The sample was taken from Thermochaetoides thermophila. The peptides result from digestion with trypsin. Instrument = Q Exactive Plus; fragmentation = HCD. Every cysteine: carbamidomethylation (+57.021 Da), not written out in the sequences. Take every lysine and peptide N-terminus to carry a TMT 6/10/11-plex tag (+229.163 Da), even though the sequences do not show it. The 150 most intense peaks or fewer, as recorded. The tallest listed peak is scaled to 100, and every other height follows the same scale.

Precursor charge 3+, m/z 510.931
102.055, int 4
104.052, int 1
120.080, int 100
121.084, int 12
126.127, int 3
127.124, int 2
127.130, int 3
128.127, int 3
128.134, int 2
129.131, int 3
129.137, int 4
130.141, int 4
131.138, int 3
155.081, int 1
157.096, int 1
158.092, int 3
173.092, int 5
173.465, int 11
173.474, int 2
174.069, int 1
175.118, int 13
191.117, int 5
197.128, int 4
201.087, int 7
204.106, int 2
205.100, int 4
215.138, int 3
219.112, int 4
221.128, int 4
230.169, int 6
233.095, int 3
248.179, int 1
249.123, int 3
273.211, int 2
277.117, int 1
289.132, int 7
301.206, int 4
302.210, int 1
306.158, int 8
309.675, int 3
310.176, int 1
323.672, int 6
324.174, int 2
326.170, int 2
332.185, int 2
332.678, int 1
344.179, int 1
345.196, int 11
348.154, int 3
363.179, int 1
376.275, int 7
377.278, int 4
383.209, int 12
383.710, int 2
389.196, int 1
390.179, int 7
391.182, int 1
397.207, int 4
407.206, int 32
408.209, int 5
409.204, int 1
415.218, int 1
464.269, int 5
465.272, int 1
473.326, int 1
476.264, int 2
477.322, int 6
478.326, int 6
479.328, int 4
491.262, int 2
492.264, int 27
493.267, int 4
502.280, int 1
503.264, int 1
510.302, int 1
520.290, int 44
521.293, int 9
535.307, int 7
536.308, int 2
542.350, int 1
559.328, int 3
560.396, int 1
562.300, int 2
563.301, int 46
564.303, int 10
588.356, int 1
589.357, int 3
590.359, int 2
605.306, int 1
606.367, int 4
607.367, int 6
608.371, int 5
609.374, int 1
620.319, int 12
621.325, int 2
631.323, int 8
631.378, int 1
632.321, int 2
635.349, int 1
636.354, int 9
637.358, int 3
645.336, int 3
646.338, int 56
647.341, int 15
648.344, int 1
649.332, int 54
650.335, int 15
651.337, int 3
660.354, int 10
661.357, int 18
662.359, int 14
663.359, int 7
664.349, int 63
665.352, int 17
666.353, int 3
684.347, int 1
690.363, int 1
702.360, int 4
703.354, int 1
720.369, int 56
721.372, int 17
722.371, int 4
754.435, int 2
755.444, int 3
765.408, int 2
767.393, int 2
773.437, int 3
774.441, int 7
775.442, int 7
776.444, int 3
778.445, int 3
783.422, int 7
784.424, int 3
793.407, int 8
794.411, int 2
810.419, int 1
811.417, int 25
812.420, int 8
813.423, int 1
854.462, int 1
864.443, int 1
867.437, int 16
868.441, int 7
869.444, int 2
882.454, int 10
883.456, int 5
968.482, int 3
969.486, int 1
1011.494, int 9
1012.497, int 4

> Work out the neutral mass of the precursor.
With 1.00728 as the proton mass, (m/z − 1.00728) × 3 = 1529.771 Da.

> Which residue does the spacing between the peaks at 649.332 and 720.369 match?
The gap equals 71.037 and corresponds to alanine (A), which has a residue mass of 71.037.

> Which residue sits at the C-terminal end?
Arginine (R)

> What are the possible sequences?
- DFATFAEITMR, probability 0.99

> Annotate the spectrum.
[(175.118, "y1"), (306.158, "y2"), (407.206, "y3"), (204.106, "y3++"), (520.290, "y4"), (649.332, "y5"), (720.369, "y6"), (867.437, "y7"), (968.482, "y8"), (345.196, "b1"), (492.264, "b2"), (563.301, "b3"), (664.349, "b4"), (811.417, "b5"), (882.454, "b6"), (1011.494, "b7"), (158.092, "y1-NH3"), (289.132, "y2-NH3"), (389.196, "y3-H2O"), (390.179, "y3-NH3"), (502.280, "y4-H2O"), (503.264, "y4-NH3"), (631.323, "y5-H2O"), (702.360, "y6-H2O"), (646.338, "b4-H2O"), (793.407, "b5-H2O"), (864.443, "b6-H2O"), (464.269, "a2"), (535.307, "a3"), (636.354, "a4"), (783.422, "a5"), (854.462, "a6"), (155.081, "internal-AT-H2O"), (173.092, "internal-AT"), (191.117, "internal-FA-CO"), (197.128, "internal-IT-H2O"), (201.087, "internal-AE"), (205.100, "internal-TM-CO"), (215.138, "internal-IT"), (219.112, "internal-FA"), (221.128, "internal-TF-CO"), (233.095, "internal-TM"), (249.123, "internal-TF"), (326.170, "internal-EIT-H2O"), (344.179, "internal-EIT"), (348.154, "internal-FAE"), (415.218, "internal-AEIT"), (102.055, "immonium E"), (104.052, "immonium M"), (120.080, "immonium F"), (230.169, "cleaved tag"), (126.127, "reporter ion"), (127.124, "reporter ion"), (127.130, "reporter ion"), (128.127, "reporter ion"), (128.134, "reporter ion"), (129.131, "reporter ion"), (129.137, "reporter ion"), (130.141, "reporter ion"), (131.138, "reporter ion"), (121.084, "immonium F iso1"), (391.182, "y3-NH3 iso1"), (408.209, "y3 iso1"), (465.272, "a2 iso1"), (493.267, "b2 iso1"), (521.293, "y4 iso1"), (536.308, "a3 iso1"), (564.303, "b3 iso1"), (632.321, "y5-H2O iso1"), (637.358, "a4 iso1"), (647.341, "b4-H2O iso1"), (648.344, "b4-H2O iso2"), (650.335, "y5 iso1"), (651.337, "y5 iso2"), (665.352, "b4 iso1"), (666.353, "b4 iso2"), (721.372, "y6 iso1"), (722.371, "y6 iso2"), (784.424, "a5 iso1"), (794.411, "b5-H2O iso1"), (812.420, "b5 iso1"), (813.423, "b5 iso2"), (868.441, "y7 iso1"), (869.444, "y7 iso2"), (883.456, "b6 iso1"), (969.486, "y8 iso1"), (1012.497, "b7 iso1")]